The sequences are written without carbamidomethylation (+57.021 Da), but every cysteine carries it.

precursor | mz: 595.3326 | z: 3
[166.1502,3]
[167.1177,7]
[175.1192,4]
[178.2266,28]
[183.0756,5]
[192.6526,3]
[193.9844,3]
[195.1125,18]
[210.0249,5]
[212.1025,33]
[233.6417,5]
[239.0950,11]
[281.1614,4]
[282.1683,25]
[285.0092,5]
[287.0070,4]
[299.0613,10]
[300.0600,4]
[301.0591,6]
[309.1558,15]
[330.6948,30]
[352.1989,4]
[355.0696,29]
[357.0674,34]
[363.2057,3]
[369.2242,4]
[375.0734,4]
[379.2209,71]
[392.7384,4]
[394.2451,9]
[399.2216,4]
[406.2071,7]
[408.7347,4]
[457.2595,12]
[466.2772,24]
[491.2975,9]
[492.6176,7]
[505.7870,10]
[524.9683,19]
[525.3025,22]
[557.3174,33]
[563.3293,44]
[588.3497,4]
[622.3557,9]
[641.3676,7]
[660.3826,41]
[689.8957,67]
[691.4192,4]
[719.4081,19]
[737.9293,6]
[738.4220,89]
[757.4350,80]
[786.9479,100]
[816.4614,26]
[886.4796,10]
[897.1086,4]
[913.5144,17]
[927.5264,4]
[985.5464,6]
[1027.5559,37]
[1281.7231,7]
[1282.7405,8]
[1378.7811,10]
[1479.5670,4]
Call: GGPPPPPAKVQ(+0.98)PPPPPPR (very high)
Mods: deamidation on Q11
Calculated mass: 1782.9781 Da
Precursor error: -1.2 ppm
Matched intensity: 75%
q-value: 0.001
Protein match: Uncharacterized protein (A0A8W8K5F0)
Measured neutral mass: 1782.976 Da
Fragment matches: int PP-CO 167.1177 | y1 175.1192 | int PP 195.1125 | b3 212.1025 | y4++ 233.6417 | a4 281.1614 | y5++ 282.1683 | b4 309.1558 | y6++ 330.6948 | y3-NH3 352.1989 | y3 369.2242 | y7++ 379.2209 | int PPAK 394.2451 | b5 406.2071 | y4 466.2772 | int PPPAK 491.2975 | y15+++ 524.9683 | int PAKVQ(+0.98) 525.3025 | y16+++ 557.3174 | y5 563.3293 | int PPPPAK 588.3497 | int PPAKVQ(+0.98) 622.3557 | y12++ 641.3676 | y6 660.3826 | y13++ 689.8957 | y14++ 738.4220 | y7 757.4350 | y15++ 786.9479 | y8 886.4796 | y9 985.5464 | b11 1027.5559 | y12 1281.7231 | y13 1378.7811

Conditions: Taxon: Magallana hongkongensis. Method development for extracting proteins from microscopic biominerals, using the larval shells of the Hong Kong oyster. Shell proteins were extracted and analysed by bottom-up proteomics to establish a reproducible workflow. Conditions of this sample: material: larval shell; time: larva. Digested with trypsin. The spectra come from Orbitrap Fusion Lumos, and fragmentation was by HCD.